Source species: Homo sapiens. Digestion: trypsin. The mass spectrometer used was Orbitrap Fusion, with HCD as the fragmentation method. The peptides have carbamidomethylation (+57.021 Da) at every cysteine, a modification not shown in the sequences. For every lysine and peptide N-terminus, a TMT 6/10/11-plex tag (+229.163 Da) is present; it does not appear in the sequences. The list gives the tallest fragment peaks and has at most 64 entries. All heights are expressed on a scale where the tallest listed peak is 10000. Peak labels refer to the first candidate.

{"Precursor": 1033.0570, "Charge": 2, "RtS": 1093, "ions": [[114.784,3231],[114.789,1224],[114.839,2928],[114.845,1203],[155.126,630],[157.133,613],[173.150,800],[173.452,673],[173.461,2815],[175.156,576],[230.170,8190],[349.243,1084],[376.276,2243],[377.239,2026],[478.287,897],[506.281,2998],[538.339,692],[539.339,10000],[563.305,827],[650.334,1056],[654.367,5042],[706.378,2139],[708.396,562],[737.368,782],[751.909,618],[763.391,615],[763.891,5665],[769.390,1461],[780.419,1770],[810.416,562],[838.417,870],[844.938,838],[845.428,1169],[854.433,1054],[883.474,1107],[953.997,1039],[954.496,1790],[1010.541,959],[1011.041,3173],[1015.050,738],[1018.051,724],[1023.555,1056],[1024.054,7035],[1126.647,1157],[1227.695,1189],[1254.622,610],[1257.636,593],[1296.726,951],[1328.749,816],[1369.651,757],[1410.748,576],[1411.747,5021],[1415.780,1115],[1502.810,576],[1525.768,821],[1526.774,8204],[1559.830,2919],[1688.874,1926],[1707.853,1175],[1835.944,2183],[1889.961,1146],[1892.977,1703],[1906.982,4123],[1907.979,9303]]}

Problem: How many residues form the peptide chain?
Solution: Residue count: 12.

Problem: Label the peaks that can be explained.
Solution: 376.276 -> y1 +K | 539.339 -> y2 +Y | 654.367 -> y3 +D | 769.390 -> y4 +D | 1126.647 -> y5 +K | 1227.695 -> y6 +T | 1328.749 -> y7 +T | 1415.780 -> y8 +S | 708.396 -> y8++ | 1502.810 -> y9 +S | 751.909 -> y9++ | 1559.830 -> y10 +G | 780.419 -> y10++ | 1688.874 -> y11 +E | 844.938 -> y11++ | 377.239 -> b1 +F | 506.281 -> b2 +E | 563.305 -> b3 +G | 650.334 -> b4 +S | 737.368 -> b5 +S | 838.417 -> b6 +T | 1296.726 -> b8 +TK | 1411.747 -> b9 +D | 706.378 -> b9++ | 1526.774 -> b10 +D | 763.891 -> b10++ | 845.428 -> b11++ +Y | 349.243 -> a1 | 478.287 -> a2 | 810.416 -> a6 | 1024.054 -> prec-H2O++ | 230.170 -> intact tag

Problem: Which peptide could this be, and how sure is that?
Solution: FEGSSTTKDDYK
ID confidence: very strong, 99%